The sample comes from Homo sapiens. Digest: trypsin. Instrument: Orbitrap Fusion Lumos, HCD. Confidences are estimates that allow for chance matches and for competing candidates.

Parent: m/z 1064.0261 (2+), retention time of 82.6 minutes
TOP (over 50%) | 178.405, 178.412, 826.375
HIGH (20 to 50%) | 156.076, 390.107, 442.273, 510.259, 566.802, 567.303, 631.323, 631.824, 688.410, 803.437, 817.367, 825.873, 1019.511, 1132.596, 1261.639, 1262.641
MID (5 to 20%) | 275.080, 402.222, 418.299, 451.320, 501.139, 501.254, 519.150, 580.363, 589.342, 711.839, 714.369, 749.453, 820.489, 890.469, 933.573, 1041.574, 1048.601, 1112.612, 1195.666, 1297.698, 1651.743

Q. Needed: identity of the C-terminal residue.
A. It is phenylalanine (F).

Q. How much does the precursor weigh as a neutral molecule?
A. By the relation M = (m/z − 1.00728) × 2, M is 2126.038 Da.

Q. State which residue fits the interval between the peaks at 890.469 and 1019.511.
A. A residue mass of 129.043, that of glutamate (E), matches the observed gap of 129.042.

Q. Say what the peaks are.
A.
442.273	b1 +(+304.21)-H
589.342	b2 +F
688.410	b3 +V
803.437	b4 +D
890.469	b5 +S
1019.511	b6 +E
1132.596	b7 +L
566.802	b7 2+
1261.639	b8 +E
631.323	b8 2+
825.873	b11 2+ +C(+57.02)ND
817.367	b11-NH3 2+
390.107	int(C(+57.02)ND)
519.150	int(EC(+57.02)ND)
567.303	b7 2+ M+1
631.824	b8 2+ M+1
1262.641	b8 M+1

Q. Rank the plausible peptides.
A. (+304.21)-HFVDSELEC(+57.02)NDVVLF (99%)

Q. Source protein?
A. Dynamin-like GTPase OPA1, mitochondrial (OPA1, O60313), residues 866 to 880.